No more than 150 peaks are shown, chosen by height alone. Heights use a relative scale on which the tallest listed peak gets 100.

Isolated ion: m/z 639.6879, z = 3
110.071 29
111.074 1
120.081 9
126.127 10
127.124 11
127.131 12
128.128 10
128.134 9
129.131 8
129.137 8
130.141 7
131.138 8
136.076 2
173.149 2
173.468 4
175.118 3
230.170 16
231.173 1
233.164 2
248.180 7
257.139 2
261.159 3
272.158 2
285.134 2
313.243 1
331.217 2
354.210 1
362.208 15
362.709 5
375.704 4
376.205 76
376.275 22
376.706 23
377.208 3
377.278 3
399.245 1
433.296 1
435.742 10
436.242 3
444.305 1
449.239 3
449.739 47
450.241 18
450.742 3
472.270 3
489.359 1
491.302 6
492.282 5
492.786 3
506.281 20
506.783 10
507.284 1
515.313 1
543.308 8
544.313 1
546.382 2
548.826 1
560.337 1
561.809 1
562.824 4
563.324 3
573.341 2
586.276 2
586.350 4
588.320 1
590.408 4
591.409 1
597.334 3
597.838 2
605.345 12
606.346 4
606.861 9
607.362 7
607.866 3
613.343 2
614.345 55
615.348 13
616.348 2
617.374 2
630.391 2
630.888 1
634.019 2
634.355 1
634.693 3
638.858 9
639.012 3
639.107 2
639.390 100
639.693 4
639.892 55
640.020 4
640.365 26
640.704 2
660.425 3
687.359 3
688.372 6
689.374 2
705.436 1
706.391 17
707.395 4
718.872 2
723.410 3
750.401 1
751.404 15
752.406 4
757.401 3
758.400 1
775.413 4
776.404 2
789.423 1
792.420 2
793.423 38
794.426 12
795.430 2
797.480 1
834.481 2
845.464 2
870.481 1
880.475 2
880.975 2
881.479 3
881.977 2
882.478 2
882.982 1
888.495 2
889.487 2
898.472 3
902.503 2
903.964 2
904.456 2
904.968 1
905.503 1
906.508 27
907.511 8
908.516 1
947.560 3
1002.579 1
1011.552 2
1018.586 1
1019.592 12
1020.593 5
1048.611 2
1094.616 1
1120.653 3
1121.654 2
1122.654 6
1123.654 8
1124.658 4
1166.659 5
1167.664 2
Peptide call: (tmt)-QNAAHFLLSTNDK(tmt) (confidence 99%)
Modified residues: a TMT 6/10/11-plex tag on the N-terminus and a TMT 6/10/11-plex tag on K13 | Formula: C79[13C]8H139N21[15N]2O25 | Precursor error: -5.4 ppm | Explained intensity: 63% | Backbone bonds with an ion: 11 of 12 | Protein match: Protein phosphatase PP2A regulatory subunit B (CTHT_0010180, G0S0I9) | Protein positions: 101-113 | Neutral mass: 1916.042 Da
Identified fragments: 110.071 [Imm-H]; 111.074 [Imm-H iso1]; 120.081 [Imm-F]; 126.127 [reporter ion]; 127.124 [reporter ion]; 127.131 [reporter ion]; 128.128 [reporter ion]; 128.134 [reporter ion]; 129.131 [reporter ion]; 129.137 [reporter ion]; 130.141 [reporter ion]; 131.138 [reporter ion]; 230.170 [tag ion]; 231.173 [tag ion iso1]; 233.164 [int. FL-28]; 257.139 [int. HF-28]; 261.159 [int. FL]; 285.134 [int. HF]; 376.205 [b5^2]; 376.275 [y1]; 376.706 [b5^2 iso1]; 377.208 [b5^2 iso2]; 377.278 [y1 iso1]; 449.739 [b6^2]; 450.241 [b6^2 iso1]; 450.742 [b6^2 iso2]; 472.270 [b2]; 491.302 [y2]; 506.281 [b7^2]; 506.783 [b7^2 iso1]; 507.284 [b7^2 iso2]; 515.313 [a3]; 543.308 [b3]; 544.313 [b3 iso1]; 562.824 [b8^2]; 563.324 [b8^2 iso1]; 586.350 [a4]; 588.320 [y3-17]; 597.334 [b9-18^2]; 597.838 [b9-18^2 iso1]; 605.345 [y3]; 606.346 [y3 iso1]; 614.345 [b4]; 615.348 [b4 iso1]; 616.348 [b4 iso2]; 634.019 [p-17^3]; 634.355 [p-17^3 iso1]; 639.693 [p^3]; 706.391 [y4]; 707.395 [y4 iso1]; 723.410 [a5]; 751.404 [b5]; 752.406 [b5 iso1]; 775.413 [y5-18]; 776.404 [y5-17]; 793.423 [y5]; 794.426 [y5 iso1]; 795.430 [y5 iso2]; 870.481 [a6]; 888.495 [y6-18]; 889.487 [y6-17]; 898.472 [b6]; 906.508 [y6]; 907.511 [y6 iso1]; 908.516 [y6 iso2]; 1011.552 [b7]; 1019.592 [y7]; 1020.593 [y7 iso1]; 1166.659 [y8]; 1167.664 [y8 iso1]

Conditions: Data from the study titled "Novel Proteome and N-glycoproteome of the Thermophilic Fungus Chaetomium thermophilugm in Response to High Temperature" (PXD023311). The sample was taken from Thermochaetoides thermophila. Sample conditions: strain: CGMCC 3.17990; material: mycelium; medium: CCM medium; time: 3 days growth; temperature: 30, 50 and 55 °C mixed in one TMT set; fraction: 13. Digestion protease: trypsin. Instrument: Q Exactive Plus (fragmentation by HCD).